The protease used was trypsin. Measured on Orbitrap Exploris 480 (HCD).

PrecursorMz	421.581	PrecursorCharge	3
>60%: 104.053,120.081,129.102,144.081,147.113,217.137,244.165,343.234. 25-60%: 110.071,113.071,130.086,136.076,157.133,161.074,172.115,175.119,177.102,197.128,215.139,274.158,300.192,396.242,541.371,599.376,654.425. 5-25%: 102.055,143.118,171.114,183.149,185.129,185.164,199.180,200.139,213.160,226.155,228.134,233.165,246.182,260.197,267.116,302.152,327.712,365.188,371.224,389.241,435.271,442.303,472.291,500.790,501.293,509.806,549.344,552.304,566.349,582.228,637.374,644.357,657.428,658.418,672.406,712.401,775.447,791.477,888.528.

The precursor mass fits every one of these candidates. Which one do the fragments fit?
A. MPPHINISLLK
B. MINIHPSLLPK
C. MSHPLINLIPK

B (MINIHPSLLPK). Looking at matched b and y ions, we get 3 for A, 7 for B and 3 for C.

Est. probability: 99%
Annotated peaks: 147.113 is y1, 244.165 is y2, 327.712 is y6++, 791.477 is y7, 396.242 is y7++, 509.806 is y9++, 566.349 is y10++, 129.102 is y1-H2O, 130.086 is y1-NH3, 226.155 is y2-H2O, 217.137 is a2, 104.053 is imm M, 110.071 is imm H